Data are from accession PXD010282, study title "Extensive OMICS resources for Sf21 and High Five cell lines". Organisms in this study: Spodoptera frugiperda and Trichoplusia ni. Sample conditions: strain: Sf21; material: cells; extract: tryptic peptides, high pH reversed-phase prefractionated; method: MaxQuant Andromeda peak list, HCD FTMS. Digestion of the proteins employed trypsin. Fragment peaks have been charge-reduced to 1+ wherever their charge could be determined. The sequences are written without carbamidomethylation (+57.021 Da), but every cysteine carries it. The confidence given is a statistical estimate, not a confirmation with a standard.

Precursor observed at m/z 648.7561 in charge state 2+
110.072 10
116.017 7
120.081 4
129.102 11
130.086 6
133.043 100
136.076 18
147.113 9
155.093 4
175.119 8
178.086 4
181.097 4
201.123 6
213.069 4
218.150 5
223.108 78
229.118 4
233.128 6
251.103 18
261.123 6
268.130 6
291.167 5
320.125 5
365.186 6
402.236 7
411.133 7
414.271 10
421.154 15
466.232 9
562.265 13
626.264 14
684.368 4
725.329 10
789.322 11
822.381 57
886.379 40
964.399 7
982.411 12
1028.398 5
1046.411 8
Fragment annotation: 129.102: y_1-H2O | 130.086: y_1-NH3 | 133.043: immonium C(cam) | 136.076: immonium Y | 147.113: y_1 | 201.123: y_2-NH3 | 218.150: y_2 | 223.108: a_2 | 233.128: int PY-CO | 251.103: b_2 | 261.123: int PY | 320.125: int TM[+15.9949]A | 365.186: y_3 | 402.236: y_4-CH4SO | 411.133: b_3 | 421.154: int YCP | 466.232: y_4 | 562.265: y_5-CH4SO | 626.264: y_5 | 725.329: y_6-CH4SO | 789.322: y_6 | 822.381: y_7-CH4SO | 886.379: y_7 | 982.411: y_8-CH4SO | 1028.398: y_8-H2O | 1046.411: y_8
Candidate: SYCPYCTM[+15.9949]AK
ID confidence: firm
Alternatives: none
Modified residues: oxidation on M8; Chemical formula: C54H81N13O18S3; Monoisotopic mass: 1295.4985 Da; Error: -0.6 ppm; Matched intensity: 86%; Bond coverage: 8 of 9; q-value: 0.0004; Protein match: Glutaredoxin-2, mitochondrial (LOC118272111, A0A2H1WWC3); Protein positions: 39-48